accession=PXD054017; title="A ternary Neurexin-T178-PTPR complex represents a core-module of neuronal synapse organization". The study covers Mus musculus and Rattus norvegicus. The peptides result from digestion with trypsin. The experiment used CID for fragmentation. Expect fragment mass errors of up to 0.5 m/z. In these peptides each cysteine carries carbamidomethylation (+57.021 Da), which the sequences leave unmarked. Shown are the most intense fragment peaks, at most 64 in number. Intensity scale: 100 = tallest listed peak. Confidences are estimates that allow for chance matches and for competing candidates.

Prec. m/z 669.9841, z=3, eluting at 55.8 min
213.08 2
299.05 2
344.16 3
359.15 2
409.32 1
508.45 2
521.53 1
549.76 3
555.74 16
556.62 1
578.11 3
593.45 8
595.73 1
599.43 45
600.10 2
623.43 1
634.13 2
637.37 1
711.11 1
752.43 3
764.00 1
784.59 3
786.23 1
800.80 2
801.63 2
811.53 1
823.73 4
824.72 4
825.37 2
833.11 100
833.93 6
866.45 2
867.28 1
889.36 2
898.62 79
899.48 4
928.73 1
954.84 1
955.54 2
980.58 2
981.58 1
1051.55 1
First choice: VIMPM[Oxidation]VMHTEAEDVSFR
Assignment confidence: 0.75
Other possibilities: VIMPMVM[Oxidation]HTEAEDVSFR (confidence 0.20)
Positional isomers that this scan does not fully resolve.
Observed mass: 2006.930 Da
Ions assigned (top candidate):
y6: 752.43
y13(2+): 784.59
y14(2+): 833.11
y14(3+): 555.74
y15(2+): 898.62
y15(3+): 599.43
b2: 213.08
b3: 344.16
b8: 955.54
b10(2+): 593.45